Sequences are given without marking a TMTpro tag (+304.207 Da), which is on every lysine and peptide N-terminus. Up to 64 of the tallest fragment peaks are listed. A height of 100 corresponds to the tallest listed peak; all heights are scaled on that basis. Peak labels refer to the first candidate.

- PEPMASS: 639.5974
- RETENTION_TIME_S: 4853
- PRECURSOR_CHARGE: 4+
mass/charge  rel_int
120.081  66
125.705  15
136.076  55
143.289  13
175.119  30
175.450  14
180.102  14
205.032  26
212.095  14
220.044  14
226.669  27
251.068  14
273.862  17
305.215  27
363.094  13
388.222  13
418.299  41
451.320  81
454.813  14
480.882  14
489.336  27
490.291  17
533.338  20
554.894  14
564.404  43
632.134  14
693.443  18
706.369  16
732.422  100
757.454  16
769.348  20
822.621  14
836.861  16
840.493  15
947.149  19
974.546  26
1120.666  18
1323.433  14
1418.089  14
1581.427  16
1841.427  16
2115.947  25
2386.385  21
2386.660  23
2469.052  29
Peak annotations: 451.320 [y1+ +K], 564.404 [y2+ +I], 693.443 [y3+ +E], 418.299 [b1+ +I], 489.336 [b2+ +A], 732.422 [b4+ +QD], 974.546 [b6+ +LE], 120.081 [immonium F], 136.076 [immonium Y], 305.215 [cleaved tag]
Match: IAQDLEMYGINYFEIK
Estimated confidence: 0.90
Modifications: only the fixed ones | Elemental formula: C106[13C]14H185N21[15N]4O33S | Calculated monoisotopic mass: 2554.3638 Da | Cleavages seen: 7 of 15 | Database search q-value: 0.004 | Source protein: Ezrin (EZR, P15311) | Position in protein: 194-209 | Taxon: Homo sapiens | Observed mass: 2554.360 Da

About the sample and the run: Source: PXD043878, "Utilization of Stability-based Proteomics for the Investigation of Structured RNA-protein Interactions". Material from Homo sapiens was analysed. LNCaP nuclear lysates treated with RNA ligands; SPROX, TPP or triple helix pulldown; iFASP digestion, TMT 16-plex labelling, offline C18 cleanup; LC-MS/MS on Orbitrap Exploris 480. Recorded for this sample: strain: LNCaP; material: nuclear lysate. enzyme=trypsin. Acquisition: HCD on Orbitrap Exploris 480.